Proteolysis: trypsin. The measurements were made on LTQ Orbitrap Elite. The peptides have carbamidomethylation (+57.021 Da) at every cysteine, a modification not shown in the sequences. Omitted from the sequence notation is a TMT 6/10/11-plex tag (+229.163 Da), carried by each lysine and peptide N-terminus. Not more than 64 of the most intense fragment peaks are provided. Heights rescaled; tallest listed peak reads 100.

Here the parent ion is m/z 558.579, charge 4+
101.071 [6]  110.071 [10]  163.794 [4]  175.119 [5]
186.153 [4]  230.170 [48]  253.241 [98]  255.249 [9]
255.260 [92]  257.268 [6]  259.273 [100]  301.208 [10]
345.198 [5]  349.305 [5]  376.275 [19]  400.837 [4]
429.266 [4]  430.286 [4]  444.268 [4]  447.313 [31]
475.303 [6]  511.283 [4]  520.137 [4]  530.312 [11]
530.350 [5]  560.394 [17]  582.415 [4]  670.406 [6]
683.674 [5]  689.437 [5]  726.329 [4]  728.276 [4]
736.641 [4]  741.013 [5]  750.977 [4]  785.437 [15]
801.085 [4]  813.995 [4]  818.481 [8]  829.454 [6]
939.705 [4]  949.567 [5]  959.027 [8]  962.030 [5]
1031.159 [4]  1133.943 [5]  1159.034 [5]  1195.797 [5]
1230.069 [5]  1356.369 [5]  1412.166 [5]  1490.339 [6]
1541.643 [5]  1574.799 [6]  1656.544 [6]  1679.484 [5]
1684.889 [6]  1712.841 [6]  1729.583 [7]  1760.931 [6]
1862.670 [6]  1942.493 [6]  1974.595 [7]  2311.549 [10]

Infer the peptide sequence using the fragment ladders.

The 4+ precursor ion, m/z 558.579, has neutral mass 2230.287 Da.

Series: y; read from: C-terminus; start: water plus a proton (19.018):
y1 376.275: +357.257 = K(+229.16)
y2 447.313: +71.038 = A
y3 560.394: +113.081 = L/I
y4 689.437: +129.043 = E
y5 818.481: +129.044 = E
From the last y ion up to MH+: 1412.81 = an unassigned stretch

Take a proton (1.007) as the start and read the b series from the N-terminus:
b1 301.208: +300.201 = A with the terminal +229.16
b2 429.266: +128.058 = Q
b4 670.406: +241.140 = a gap consistent with L/I + Q
b5 785.437: +115.031 = D

Between the cleavages of b 785.437 and y 818.481, by the precursor mass: 628.38 = an unassigned stretch

Partial sequence: AQ[241.140]D[628.38]EELAK. Any L could be I.

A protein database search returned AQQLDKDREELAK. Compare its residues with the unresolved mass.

QL weighs 241.143, for the gap of 241.140.
K[TMT6plex]DR weighs 628.386, for the gap of 628.38.
Total: 2230.289 Da calculated, 2230.287 Da from the precursor.

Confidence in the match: almost certain
Labelled peaks: 230.170 -> cleaved tag, 447.313 -> y2, 376.275 -> y1, 560.394 -> y3, 785.437 -> b5, 301.208 -> b1, 818.481 -> y5, 101.071 -> immonium Q, 670.406 -> b4, 689.437 -> y4, 429.266 -> b2, 430.286 -> y2-NH3